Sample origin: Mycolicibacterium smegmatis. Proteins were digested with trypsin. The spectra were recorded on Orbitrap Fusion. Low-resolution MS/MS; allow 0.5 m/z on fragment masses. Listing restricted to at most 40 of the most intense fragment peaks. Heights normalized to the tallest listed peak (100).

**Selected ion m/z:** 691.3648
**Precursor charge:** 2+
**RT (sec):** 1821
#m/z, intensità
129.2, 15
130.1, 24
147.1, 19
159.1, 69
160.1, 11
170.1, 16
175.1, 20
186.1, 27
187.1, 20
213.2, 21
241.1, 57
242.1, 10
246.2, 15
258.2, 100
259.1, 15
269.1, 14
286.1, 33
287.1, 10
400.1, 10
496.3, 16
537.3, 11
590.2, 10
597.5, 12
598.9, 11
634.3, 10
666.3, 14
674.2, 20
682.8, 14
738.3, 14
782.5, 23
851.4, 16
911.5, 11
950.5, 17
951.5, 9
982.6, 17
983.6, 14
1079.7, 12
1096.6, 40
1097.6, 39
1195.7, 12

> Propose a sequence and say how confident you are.
WVNAEGQTHLVK
Match confidence: 99%

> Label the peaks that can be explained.
a2 258.2
y10 1096.6
b2 286.1
y1-NH3 130.1
y7 782.5
y1 147.1
y9 982.6
y4 496.3
y2 246.2
y1-H2O 129.2
b2-NH3 269.1
y9 13C 983.6
y5 597.5
y11 1195.7
y8 911.5
b3 400.1

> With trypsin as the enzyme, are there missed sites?
No.

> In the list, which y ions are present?
y1, y2, y4, y5, y7, y8, y9, y10 and y11.

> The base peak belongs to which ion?
m/z 258.2 = a2; the first 2 residues (WV), charge 1+, minus CO.